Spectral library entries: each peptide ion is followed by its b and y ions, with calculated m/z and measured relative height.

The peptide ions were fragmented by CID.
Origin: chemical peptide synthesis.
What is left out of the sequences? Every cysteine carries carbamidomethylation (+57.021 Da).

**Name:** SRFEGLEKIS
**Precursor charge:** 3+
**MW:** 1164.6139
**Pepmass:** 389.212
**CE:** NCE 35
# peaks
238.639 : 40 y4(2+), 244.140 : 60 b2, 260.629 : 120 b4(2+),
289.140 : 70 b5(2+), 295.181 : 210 y5(2+), 323.692 : 150 y6(2+),
345.682 : 789 b6(2+), 347.229 : 140 y3, 410.203 : 50 b7(2+),
461.748 : 60 y8(2+), 474.251 : 20 b8(2+), 476.271 : 999 y4,
520.251 : 150 b4, 530.793 : 410 b9(2+), 539.798 : 10 y9(2+),
577.273 : 180 b5, 589.356 : 70 y5, 646.377 : 130 y6,
690.357 : 40 b6, 947.495 : 20 b8

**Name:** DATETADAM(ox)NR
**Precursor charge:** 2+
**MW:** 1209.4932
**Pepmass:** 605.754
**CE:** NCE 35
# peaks
187.071 : 20 b2, 288.119 : 110 b3, 289.162 : 130 y2,
417.162 : 140 b4, 436.197 : 270 y3, 462.198 : 40 y8(2+),
507.234 : 310 y4, 512.722 : 549 y9(2+), 518.209 : 270 b5,
548.240 : 40 y10(2+), 589.246 : 230 b6, 622.261 : 939 y5,
693.298 : 819 y6, 704.273 : 170 b7, 775.310 : 140 b8,
794.346 : 999 y7, 922.346 : 110 b9, 923.389 : 370 y8,
1024.436 : 50 y9, 1036.389 : 50 b10

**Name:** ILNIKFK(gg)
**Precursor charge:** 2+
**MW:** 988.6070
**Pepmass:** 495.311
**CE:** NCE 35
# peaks
227.175 : 280 b2, 261.156 : 50 y1, 341.218 : 160 b3,
382.227 : 60 y5(2+), 408.224 : 110 y2, 438.769 : 170 y6(2+),
454.302 : 100 b4, 536.319 : 290 y3, 582.397 : 20 b5,
649.403 : 190 y4, 729.466 : 50 b6, 763.446 : 999 y5,
876.530 : 50 y6